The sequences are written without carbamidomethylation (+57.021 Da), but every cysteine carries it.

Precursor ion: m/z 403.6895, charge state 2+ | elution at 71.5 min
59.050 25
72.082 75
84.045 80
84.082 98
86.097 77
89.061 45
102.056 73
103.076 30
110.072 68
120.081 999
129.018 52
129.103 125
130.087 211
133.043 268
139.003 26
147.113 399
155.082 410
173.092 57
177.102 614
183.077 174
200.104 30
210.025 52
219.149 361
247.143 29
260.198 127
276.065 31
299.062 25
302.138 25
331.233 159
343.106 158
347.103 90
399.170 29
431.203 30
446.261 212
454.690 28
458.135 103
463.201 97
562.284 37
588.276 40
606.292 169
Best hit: EACDALK
Reliability: 99%
Mods: only the fixed ones
Formula: C32H55N9O13S
Calculated mass: 805.3640 Da
Backbone bonds with an ion: 5 of 6
Protein match: Beta-lactamase HcpA (hcpA, O25001)
Residues: 238-244
Protein's organism: Helicobacter pylori
Order taken from the database: E1-A2
Peak assignments:
59.050 25 unknown
72.082 75 unknown
84.045 80 imm. E-H2O
84.082 98 imm. K-NH3
86.097 77 imm. L/I
89.061 45 unknown
102.056 73 a1
103.076 30 unknown
110.072 68 unknown
120.081 999 unknown
129.018 52 unknown
129.103 125 y1-H2O
130.087 211 y1-NH3
133.043 268 imm. C(cam)
139.003 26 unknown
147.113 399 y1
155.082 410 unknown
173.092 57 a2
177.102 614 unknown
183.077 174 b2-H2O
200.104 30 unknown
210.025 52 unknown
219.149 361 unknown
247.143 29 unknown
260.198 127 y2
276.065 31 unknown
299.062 25 unknown
302.138 25 unknown
331.233 159 y3
343.106 158 b3-H2O
347.103 90 internal-ACD
399.170 29 unknown
431.203 30 unknown
446.261 212 y4
454.690 28 unknown
458.135 103 b4-H2O
463.201 97 unknown
562.284 37 unknown
588.276 40 y5-H2O
606.292 169 y5

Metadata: Recorded for this sample: organism: Helicobacter pylori. Cleaved with trypsin.